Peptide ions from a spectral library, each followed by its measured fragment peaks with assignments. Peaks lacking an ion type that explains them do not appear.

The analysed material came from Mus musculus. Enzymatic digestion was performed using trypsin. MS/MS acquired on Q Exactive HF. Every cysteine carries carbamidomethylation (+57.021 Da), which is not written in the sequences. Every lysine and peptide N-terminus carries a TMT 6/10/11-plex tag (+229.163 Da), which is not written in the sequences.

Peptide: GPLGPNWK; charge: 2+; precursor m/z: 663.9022
```text
155.082:3% (GP internal)
159.092:3% (imm(W))
212.103:6% (PN internal)
230.170:100% (whole tag)
259.197:13% (a1)
268.166:1% (PLG internal)
269.125:2% (GPN internal)
287.192:36% (b1)
376.276:33% (y1)
384.245:7% (b2)
469.334:34% (a3)
497.329:23% (b3)
526.356:5% (a4)
554.351:26% (b4)
562.356:22% (y2)
659.372:3% (y3-NH3)
676.406:6% (y3)
737.453:6% (a6)
765.446:16% (b6)
773.452:22% (y4)
813.442:2% (y5-NH3)
830.473:34% (y5)
923.530:9% (a7)
943.555:5% (y6)
951.527:5% (b7)
1023.585:3% (y7-NH3)
1040.612:10% (y7)
```
Chance of being right: 0.99

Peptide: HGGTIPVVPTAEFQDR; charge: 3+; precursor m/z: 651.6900
```text
101.072:5% (imm(Q))
110.072:12% (imm(H))
112.088:6% (imm(R-NH3))
120.081:17% (imm(F))
158.093:9% (y1-NH3)
169.134:55% (PV-CO internal)
171.113:17% (PT-CO internal)
173.092:7% (TA internal)
175.119:59% (y1)
181.097:13% (PT-H2O internal)
197.129:50% (PV internal)
199.108:13% (PT internal)
230.171:37% (whole tag)
241.140:6% (b3 2+)
252.135:10% (PTA-H2O internal)
270.145:8% (PTA internal)
276.135:9% (FQ internal)
282.659:23% (b4-H2O 2+)
291.664:13% (b4 2+)
296.197:5% (PVV internal)
302.135:5% (TAE internal)
339.201:9% (b5-H2O 2+)
339.234:5% (a1)
348.206:13% (b5 2+)
367.230:24% (b1)
387.726:5% (b6-H2O 2+)
399.188:13% (PTAE internal)
401.178:6% (y3-NH3)
418.205:5% (y3)
424.251:9% (b2)
481.273:23% (b3)
548.248:6% (y4-NH3)
554.326:27% (a4)
564.310:41% (b4-H2O)
565.274:23% (y4)
582.321:100% (b4)
667.410:39% (a5)
677.394:23% (b5-H2O)
694.317:12% (y5)
695.405:91% (b5)
765.355:29% (y6)
792.459:6% (b6)
863.533:12% (a7)
866.402:33% (y7)
891.526:18% (b7)
945.445:10% (y8-H2O)
946.436:8% (y8-NH3)
963.455:80% (y8)
1062.522:9% (y9)
1258.651:5% (y11)
```
Chance of being right: 0.99